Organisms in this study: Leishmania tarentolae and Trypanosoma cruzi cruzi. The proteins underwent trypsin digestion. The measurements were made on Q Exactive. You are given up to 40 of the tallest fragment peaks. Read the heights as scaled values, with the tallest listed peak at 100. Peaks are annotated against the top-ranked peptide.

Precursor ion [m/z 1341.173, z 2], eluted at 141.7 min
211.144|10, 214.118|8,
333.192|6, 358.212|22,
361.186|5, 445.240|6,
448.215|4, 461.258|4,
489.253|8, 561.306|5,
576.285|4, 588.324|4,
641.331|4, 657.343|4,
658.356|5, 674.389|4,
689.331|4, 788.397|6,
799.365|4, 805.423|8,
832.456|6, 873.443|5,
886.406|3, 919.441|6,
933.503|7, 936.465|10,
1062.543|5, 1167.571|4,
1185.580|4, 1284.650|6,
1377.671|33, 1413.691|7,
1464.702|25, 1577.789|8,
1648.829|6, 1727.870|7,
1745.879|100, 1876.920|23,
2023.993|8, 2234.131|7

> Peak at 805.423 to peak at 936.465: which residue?
The match is methionine (M): gap 131.042, residue mass 131.040.

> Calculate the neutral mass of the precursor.
2680.331 Da, which is the difference m/z − 1.00728 multiplied by 2.

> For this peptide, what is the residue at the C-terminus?
Lysine, symbol K.

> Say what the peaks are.
211.144 (int PL), 214.118 (b2), 333.192 (y2), 358.212 (int PLF), 361.186 (b3), 448.215 (b4), 489.253 (int PLFM), 561.306 (y4), 641.331 (b6-NH3), 657.343 (int PLFMPA), 658.356 (b6), 674.389 (y5), 788.397 (b7-NH3), 805.423 (b7), 832.456 (y7), 873.443 (y16^2+), 919.441 (b8-NH3), 933.503 (y8), 936.465 (b8), 1062.543 (y9), 1377.671 (y12), 1464.702 (y13), 1577.789 (y14), 1648.829 (y15), 1727.870 (y16-H2O), 1745.879 (y16), 1876.920 (y17), 2023.993 (y18), 2234.131 (y20)

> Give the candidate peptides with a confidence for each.
VNFSPLFMPALSPSMETGTIVEWK
Reliability: 0.99

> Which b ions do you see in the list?
b2, b3, b4, b6, b7 and b8.

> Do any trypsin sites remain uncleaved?
None present.

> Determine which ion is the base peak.
m/z 1745.879, ion y16, the last 16 residues (PALSPSMETGTIVEWK), charge 1+.